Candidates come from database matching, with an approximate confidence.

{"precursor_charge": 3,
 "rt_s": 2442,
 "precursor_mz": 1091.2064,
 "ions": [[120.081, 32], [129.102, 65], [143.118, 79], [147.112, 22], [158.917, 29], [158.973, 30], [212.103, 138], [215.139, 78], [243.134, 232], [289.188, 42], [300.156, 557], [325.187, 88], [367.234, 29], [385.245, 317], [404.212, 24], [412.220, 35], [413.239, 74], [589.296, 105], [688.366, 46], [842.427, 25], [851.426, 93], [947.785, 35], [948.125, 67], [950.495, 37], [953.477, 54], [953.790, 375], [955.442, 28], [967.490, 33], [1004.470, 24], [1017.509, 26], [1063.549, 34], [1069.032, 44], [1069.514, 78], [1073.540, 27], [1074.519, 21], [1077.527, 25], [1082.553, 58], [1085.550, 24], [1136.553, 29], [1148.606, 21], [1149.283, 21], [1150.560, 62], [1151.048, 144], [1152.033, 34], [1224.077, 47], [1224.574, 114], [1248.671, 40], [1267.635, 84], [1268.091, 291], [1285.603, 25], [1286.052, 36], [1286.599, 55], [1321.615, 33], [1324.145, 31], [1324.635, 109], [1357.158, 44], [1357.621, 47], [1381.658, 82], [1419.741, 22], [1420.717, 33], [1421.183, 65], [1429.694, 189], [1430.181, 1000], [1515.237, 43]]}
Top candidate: not identified

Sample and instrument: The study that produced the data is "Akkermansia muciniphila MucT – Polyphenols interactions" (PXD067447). Organism: Akkermansia muciniphila ATCC BAA-835. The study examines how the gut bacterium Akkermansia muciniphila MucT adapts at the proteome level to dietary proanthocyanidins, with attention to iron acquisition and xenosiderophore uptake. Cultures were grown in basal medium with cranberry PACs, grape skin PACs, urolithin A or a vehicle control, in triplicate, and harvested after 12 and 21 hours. Recorded for this sample: strain: MucT (ATCC BAA-835); material: cells; medium: basal medium; treatment: vehicle control; time: 21 h. Digestion protease: trypsin. The measurements used Orbitrap Exploris 480 as the mass spectrometer and HCD for fragmentation.